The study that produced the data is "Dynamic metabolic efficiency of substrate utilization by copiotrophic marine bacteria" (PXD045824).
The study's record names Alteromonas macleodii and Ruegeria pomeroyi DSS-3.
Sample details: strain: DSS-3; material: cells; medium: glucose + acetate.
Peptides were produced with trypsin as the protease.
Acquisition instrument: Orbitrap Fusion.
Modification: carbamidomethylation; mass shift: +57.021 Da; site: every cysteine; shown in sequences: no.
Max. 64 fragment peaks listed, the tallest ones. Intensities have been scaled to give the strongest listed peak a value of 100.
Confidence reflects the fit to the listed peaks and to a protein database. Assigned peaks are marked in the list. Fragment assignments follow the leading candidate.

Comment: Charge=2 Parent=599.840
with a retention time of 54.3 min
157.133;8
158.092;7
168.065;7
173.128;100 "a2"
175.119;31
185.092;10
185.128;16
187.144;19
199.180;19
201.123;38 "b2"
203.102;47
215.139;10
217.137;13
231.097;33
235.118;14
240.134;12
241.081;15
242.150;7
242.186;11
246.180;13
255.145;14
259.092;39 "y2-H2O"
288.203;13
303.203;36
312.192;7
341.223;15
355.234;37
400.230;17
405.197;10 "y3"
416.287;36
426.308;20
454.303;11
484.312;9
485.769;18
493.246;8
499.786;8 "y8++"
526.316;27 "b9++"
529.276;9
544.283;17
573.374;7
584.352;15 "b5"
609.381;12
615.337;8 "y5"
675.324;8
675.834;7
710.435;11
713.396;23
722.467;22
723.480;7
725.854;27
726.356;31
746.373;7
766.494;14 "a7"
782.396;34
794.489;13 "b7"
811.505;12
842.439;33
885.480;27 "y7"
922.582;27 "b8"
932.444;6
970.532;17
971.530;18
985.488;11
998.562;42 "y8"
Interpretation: SLLNRPLKEE
ID confidence: high
Mods: none
Matched intensity: 30%
Backbone bonds with an ion: 6 of 9
Species: Ruegeria pomeroyi
Probably mixed in: ILKEIAEGAPR [z=2] - y1 175.119 | y4 400.230 | b4 484.312 | y5 529.276 | y7 713.396 | y8 842.439 | y9 970.532